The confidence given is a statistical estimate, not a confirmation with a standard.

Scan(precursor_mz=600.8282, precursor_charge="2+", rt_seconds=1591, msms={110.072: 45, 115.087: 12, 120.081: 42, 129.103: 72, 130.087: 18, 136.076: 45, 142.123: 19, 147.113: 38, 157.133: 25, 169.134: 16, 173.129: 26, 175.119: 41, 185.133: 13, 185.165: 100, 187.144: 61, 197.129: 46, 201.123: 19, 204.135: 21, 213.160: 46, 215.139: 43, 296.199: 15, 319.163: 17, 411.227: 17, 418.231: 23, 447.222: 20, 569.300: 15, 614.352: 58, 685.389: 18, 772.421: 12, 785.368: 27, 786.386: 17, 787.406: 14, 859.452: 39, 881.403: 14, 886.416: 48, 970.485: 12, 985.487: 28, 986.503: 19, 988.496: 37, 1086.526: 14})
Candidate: VLESSAPVVDGK (confidence 99%)
Mods: none | Molecular formula: C52H89N13O19 | Precursor mass error: +1.7 ppm | Explained intensity: 46% | Backbone bonds with an ion: 9 of 11 | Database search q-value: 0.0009 | Neutral mass: 1199.642 Da | Stretches of unproven order: V1-L2, P7-V8
Fragment annotation: a2 = 185.165, y1-18 = 129.103, y6 = 614.352, b2 = 213.160, y9 = 859.452, y1 = 147.113, y10 = 988.496, y4 = 418.231, y2 = 204.135, y1-17 = 130.087, y7 = 685.389, b4-18 = 411.227, y3 = 319.163, b6-18 = 569.300, int(PVV) = 296.199, y10-18 = 970.485, y8 = 772.421

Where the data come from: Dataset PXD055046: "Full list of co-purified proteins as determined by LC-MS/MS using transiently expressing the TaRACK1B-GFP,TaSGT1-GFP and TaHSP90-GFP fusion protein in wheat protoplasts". organism=Triticum aestivum. Recorded for this sample: material: protoplasts; genotype: transient expression of TaSGT1-GFP; treatment: bait TaSGT1-GFP; time: 16 h after transfection; extract: immunoprecipitation eluate. Digestion was done with trypsin. Ions fragmented via HCD.